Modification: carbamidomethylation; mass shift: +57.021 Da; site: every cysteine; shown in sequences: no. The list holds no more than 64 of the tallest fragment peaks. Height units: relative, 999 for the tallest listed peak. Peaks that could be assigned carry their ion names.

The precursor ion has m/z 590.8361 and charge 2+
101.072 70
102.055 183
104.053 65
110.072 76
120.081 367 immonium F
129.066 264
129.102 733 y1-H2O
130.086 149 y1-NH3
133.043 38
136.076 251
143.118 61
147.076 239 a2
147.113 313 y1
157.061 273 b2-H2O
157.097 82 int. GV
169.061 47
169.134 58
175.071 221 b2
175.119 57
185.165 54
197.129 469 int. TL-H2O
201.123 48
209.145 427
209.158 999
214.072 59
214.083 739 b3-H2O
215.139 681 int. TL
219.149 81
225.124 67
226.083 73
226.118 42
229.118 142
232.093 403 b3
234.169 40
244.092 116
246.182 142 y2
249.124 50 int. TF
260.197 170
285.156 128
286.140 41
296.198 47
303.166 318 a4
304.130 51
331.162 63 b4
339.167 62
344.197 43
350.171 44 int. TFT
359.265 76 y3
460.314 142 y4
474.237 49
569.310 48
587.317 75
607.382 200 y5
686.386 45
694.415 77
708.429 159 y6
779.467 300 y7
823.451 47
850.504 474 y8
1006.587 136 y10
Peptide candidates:
1. SSGVAATFTLVK (99%)
Bonds covered: 10 of 11 | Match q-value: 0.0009

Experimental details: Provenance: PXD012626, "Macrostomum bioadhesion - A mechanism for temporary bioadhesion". The sample was taken from Macrostomum lignano. Recorded for this sample: strain: DV1; material: tail tissue; extract: deglycosylated. Protease used: trypsin. These are HCD spectra acquired on Q Exactive.